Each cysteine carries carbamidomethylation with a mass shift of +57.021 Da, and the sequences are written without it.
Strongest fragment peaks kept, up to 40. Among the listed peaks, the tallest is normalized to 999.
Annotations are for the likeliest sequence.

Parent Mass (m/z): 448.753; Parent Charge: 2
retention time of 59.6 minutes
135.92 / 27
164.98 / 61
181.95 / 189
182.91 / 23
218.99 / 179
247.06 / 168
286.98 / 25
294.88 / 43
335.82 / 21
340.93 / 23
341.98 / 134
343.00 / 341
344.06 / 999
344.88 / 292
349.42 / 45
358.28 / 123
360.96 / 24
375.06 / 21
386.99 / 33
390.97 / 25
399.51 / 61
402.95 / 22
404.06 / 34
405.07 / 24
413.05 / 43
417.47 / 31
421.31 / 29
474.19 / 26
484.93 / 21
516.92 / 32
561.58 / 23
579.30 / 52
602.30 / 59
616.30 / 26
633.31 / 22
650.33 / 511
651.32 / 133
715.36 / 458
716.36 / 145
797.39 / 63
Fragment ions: immonium Y 135.92; y(1)-NH3 164.98; y(1) 181.95; a(2) 218.99; b(2) 247.06; b(6)^2 358.28; b(4) 474.19; y(4) 579.30; b(5) 602.30; y(5)-NH3 633.31; y(5) 650.33; y(5) isotope 651.32; b(6) 715.36; b(6) isotope 716.36; y(6) 797.39
Leading candidate: VFARQIY
Confidence: almost certain, 99%
Modified residues: none
Calculated monoisotopic mass: 895.4916 Da
Share of listed intensity explained: 48%
Bond coverage: 6 of 6
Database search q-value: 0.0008
Precursor neutral mass: 895.491 Da
Order not shown by the fragments: none

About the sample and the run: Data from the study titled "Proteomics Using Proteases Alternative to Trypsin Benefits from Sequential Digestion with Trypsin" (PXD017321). The sample derives from Schizosaccharomyces pombe OY26. Conditions of this sample: strain: oy26; material: whole cell lysate; extract: in-gel digest with AspN. The protein sample was treated with Asp-N for digestion. Fragmentation was carried out by CID, with LTQ Orbitrap Elite as the instrument. Expect fragment mass errors of up to 0.5 m/z.